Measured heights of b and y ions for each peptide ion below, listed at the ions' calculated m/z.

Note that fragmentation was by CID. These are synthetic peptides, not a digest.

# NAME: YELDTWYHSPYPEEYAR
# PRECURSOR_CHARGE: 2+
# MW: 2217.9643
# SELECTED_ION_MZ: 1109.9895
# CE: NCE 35
mass | I (%) | Ion
:-: | :-: | :-:
406.197 | 1.0 | b3
409.219 | 6.0 | y3
521.224 | 4.0 | b4
538.262 | 10.0 | y4
622.272 | 2.0 | b5
624.786 | 1.0 | y10++
667.305 | 1.0 | y5
706.318 | 2.0 | y11++
764.357 | 37.0 | y6
799.357 | 2.0 | y12++
808.351 | 5.0 | b6
841.362 | 22.0 | b13++
849.881 | 27.0 | y13++
907.394 | 8.0 | y14++
927.421 | 11.0 | y7
963.936 | 25.0 | y15++
971.415 | 6.0 | b7
1024.473 | 100.0 | y8
1028.458 | 2.0 | y16++
1111.505 | 3.0 | y9
1195.505 | 37.0 | b9
1248.564 | 67.0 | y10
1411.628 | 42.0 | y11
1455.622 | 15.0 | b11
1597.707 | 9.0 | y12
1681.717 | 5.0 | b13
1698.755 | 3.0 | y13
1810.760 | 4.0 | b14
1813.782 | 2.0 | y14
END

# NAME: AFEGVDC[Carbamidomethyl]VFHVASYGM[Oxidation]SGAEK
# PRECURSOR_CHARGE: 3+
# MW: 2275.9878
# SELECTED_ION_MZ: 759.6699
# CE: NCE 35
mass | I (%) | Ion
:-: | :-: | :-:
219.113 | 3.0 | b2
348.155 | 4.0 | b3
404.214 | 2.0 | y4
405.177 | 4.0 | b4
429.687 | 3.0 | y8++
473.203 | 5.0 | y9++
491.246 | 5.0 | y5
504.245 | 9.0 | b5
508.721 | 1.0 | y10++
558.255 | 2.0 | y11++
581.753 | 5.0 | b10++
619.272 | 2.0 | b6
626.785 | 11.0 | y12++
631.287 | 9.0 | b11++
638.281 | 7.0 | y6
666.806 | 15.0 | b12++
695.303 | 25.0 | y7
700.319 | 9.0 | y13++
710.322 | 9.0 | b13++
749.853 | 12.0 | y14++
779.303 | 2.0 | b7
791.853 | 6.0 | b14++
820.364 | 4.0 | b15++
829.869 | 14.0 | y15++
858.366 | 10.0 | y8
878.371 | 10.0 | b8
887.382 | 50.0 | y16++
893.882 | 3.0 | b16++
937.398 | 21.0 | b17++
945.398 | 27.0 | y9
965.909 | 100.0 | b18++
1001.427 | 2.0 | b19++
1016.435 | 8.0 | y10
1025.440 | 5.0 | b9
1029.948 | 93.0 | y19++
1065.948 | 7.0 | b20++
1115.504 | 2.0 | y11
1261.567 | 1.0 | b11
1332.604 | 2.0 | b12
1419.636 | 1.0 | b13
END

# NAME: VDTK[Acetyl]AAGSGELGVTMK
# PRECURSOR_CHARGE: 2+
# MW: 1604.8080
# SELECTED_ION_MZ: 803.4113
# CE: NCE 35
mass | I (%) | Ion
:-: | :-: | :-:
278.153 | 4.0 | y2
316.150 | 4.0 | b3
379.201 | 36.0 | y3
386.695 | 7.0 | b8++
415.206 | 3.0 | b9++
417.723 | 2.0 | y8++
461.239 | 3.0 | y9++
478.269 | 7.0 | y4
486.256 | 8.0 | b4
489.750 | 2.0 | y10++
525.268 | 3.0 | y11++
535.291 | 27.0 | y5
536.269 | 5.0 | b11++
557.293 | 21.0 | b5
564.780 | 2.0 | b12++
614.314 | 5.0 | b13++
628.330 | 30.0 | b6
645.840 | 21.0 | y13++
648.375 | 22.0 | y6
664.838 | 2.0 | b14++
685.352 | 13.0 | b7
696.364 | 30.0 | y14++
730.359 | 7.0 | b15++
753.877 | 17.0 | y15++
772.384 | 27.0 | b8
777.417 | 13.0 | y7
829.405 | 6.0 | b9
834.439 | 44.0 | y8
921.471 | 30.0 | y9
958.448 | 7.0 | b10
978.492 | 100.0 | y10
1049.530 | 68.0 | y11
1071.532 | 16.0 | b11
1120.567 | 49.0 | y12
1128.553 | 5.0 | b12
1227.622 | 40.0 | b13
1290.672 | 5.0 | y13
1328.669 | 6.0 | b14
1459.710 | 14.0 | b15
END

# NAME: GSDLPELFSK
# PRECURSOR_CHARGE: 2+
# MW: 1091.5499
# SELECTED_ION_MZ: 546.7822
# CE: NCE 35
mass | I (%) | Ion
:-: | :-: | :-:
234.145 | 5.0 | y2
260.088 | 11.0 | b3
360.700 | 2.0 | y6++
373.172 | 34.0 | b4
381.213 | 5.0 | y3
417.242 | 2.0 | y7++
470.225 | 1.0 | b5
474.755 | 2.0 | y8++
494.297 | 2.0 | y4
518.271 | 12.0 | y9++
599.267 | 1.0 | b6
623.340 | 2.0 | y5
712.351 | 4.0 | b7
720.393 | 100.0 | y6
833.477 | 7.0 | y7
859.420 | 8.0 | b8
946.452 | 2.0 | b9
948.504 | 6.0 | y8
END

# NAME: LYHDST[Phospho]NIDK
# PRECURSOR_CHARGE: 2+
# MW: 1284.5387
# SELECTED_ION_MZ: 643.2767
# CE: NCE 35
mass | I (%) | Ion
:-: | :-: | :-:
262.140 | 7.0 | y2
277.155 | 2.0 | b2
375.224 | 2.0 | y3
414.214 | 16.0 | b3
456.168 | 43.0 | b7++
489.267 | 14.0 | y4
505.203 | 100.0 | y8++
512.710 | 1.0 | b8++
529.241 | 15.0 | b4
570.224 | 1.0 | b9++
586.735 | 14.0 | y9++
616.273 | 4.0 | b5
757.313 | 7.0 | y6
797.287 | 1.0 | b6
872.340 | 20.0 | y7
911.329 | 5.0 | b7
1009.399 | 12.0 | y8
1024.414 | 7.0 | b8
1139.441 | 6.0 | b9
END

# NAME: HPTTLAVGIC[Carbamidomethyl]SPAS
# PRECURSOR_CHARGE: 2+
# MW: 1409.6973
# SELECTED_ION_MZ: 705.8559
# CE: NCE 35
mass | I (%) | Ion
:-: | :-: | :-:
235.119 | 3.0 | b2
274.140 | 29.0 | y3
361.172 | 20.0 | y4
389.216 | 1.0 | b8++
437.214 | 2.0 | b4
445.758 | 3.0 | b9++
521.202 | 57.0 | y5
525.774 | 3.0 | b10++
550.298 | 10.0 | b5
569.290 | 8.0 | b11++
617.816 | 13.0 | b12++
621.336 | 31.0 | b6
634.286 | 10.0 | y6
653.335 | 90.0 | b13++
691.308 | 76.0 | y7
720.404 | 89.0 | b7
777.425 | 11.0 | b8
790.376 | 26.0 | y8
861.413 | 14.0 | y9
890.509 | 100.0 | b9
974.498 | 3.0 | y10
1050.540 | 39.0 | b10
1137.572 | 60.0 | b11
1176.593 | 3.0 | y12
END

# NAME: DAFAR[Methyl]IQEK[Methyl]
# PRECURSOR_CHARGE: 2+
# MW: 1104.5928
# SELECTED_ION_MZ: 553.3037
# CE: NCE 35
mass | I (%) | Ion
:-: | :-: | :-:
161.128 | 2.0 | y1
290.171 | 2.0 | y2
334.140 | 2.0 | b3
386.737 | 1.0 | y6++
405.177 | 1.0 | b4
418.230 | 2.0 | y3
460.272 | 6.0 | y7++
495.790 | 100.0 | y8++
531.314 | 6.0 | y4
575.294 | 1.0 | b5
688.378 | 2.0 | b6
701.430 | 2.0 | y5
772.468 | 2.0 | y6
816.436 | 5.0 | b7
919.536 | 1.0 | y7
945.479 | 20.0 | b8
END